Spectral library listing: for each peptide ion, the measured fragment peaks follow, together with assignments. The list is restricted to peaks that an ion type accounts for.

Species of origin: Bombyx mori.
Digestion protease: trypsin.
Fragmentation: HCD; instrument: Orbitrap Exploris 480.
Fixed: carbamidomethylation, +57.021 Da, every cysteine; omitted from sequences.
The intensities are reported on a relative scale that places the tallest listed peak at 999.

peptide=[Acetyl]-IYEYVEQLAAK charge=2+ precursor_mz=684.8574
m/z: 147.113; rel: 122; label: y_1
m/z: 218.150; rel: 110; label: y_2
m/z: 229.120; rel: 45; label: int. VE
m/z: 235.145; rel: 60; label: int. YV-CO
m/z: 240.098; rel: 36; label: int. EQ-H2O
m/z: 242.150; rel: 36; label: int. QL
m/z: 258.109; rel: 90; label: int. EQ
m/z: 263.140; rel: 45; label: int. YV
m/z: 265.120; rel: 79; label: int. YE-CO
m/z: 289.188; rel: 177; label: y_3
m/z: 291.171; rel: 999; label: a_2
m/z: 293.113; rel: 138; label: int. YE
m/z: 301.156; rel: 122; label: b_2-H2O
m/z: 313.187; rel: 30; label: int. QLA
m/z: 319.166; rel: 497; label: b_2
m/z: 353.183; rel: 53; label: int. EQL-H2O
m/z: 357.179; rel: 110; label: int. VEQ
m/z: 371.194; rel: 66; label: int. EQL
m/z: 374.172; rel: 36; label: int. EYV-H2O
m/z: 392.181; rel: 48; label: int. EYV
m/z: 402.271; rel: 158; label: y_4
m/z: 442.229; rel: 44; label: int. EQLA
m/z: 448.209; rel: 349; label: b_3
m/z: 456.176; rel: 32; label: int. YEY
m/z: 520.241; rel: 76; label: int. YVEQ
m/z: 530.334; rel: 136; label: y_5
m/z: 611.274; rel: 70; label: b_4
m/z: 641.360; rel: 41; label: y_6-H2O
m/z: 642.346; rel: 30; label: y_6-NH3
m/z: 659.372; rel: 280; label: y_6
m/z: 758.443; rel: 248; label: y_7
m/z: 921.506; rel: 476; label: y_8
m/z: 1032.536; rel: 78; label: y_9-H2O
m/z: 1050.549; rel: 504; label: y_9
m/z: 1213.614; rel: 133; label: y_10
ID confidence: 85%